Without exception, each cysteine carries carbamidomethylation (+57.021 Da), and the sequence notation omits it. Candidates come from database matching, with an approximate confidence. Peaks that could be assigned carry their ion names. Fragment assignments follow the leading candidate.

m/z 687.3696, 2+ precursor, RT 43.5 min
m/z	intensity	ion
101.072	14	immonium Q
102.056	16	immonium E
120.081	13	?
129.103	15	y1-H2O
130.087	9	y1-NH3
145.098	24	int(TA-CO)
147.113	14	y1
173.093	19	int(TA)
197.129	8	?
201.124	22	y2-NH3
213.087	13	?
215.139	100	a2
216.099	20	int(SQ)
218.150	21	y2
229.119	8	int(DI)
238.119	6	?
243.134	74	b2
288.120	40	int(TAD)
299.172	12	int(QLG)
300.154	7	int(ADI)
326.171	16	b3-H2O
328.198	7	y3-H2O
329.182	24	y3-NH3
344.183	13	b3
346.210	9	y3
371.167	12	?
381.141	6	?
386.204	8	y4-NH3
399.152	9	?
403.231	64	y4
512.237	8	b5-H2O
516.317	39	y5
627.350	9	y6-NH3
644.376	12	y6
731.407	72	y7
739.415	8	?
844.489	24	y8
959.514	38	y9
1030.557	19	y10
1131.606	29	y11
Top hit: LETADISQLGQAK
Est. probability: 0.99
PTMs: none
Molecular formula: C58H100N16O22
Calculated monoisotopic mass: 1372.7198 Da
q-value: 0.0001
Order not fixed by the main ion series: L1-E2

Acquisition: Recorded for this sample: organism: Treponema sp. T19; material: cell pellet. enzyme=trypsin. Source instrument: Q Exactive.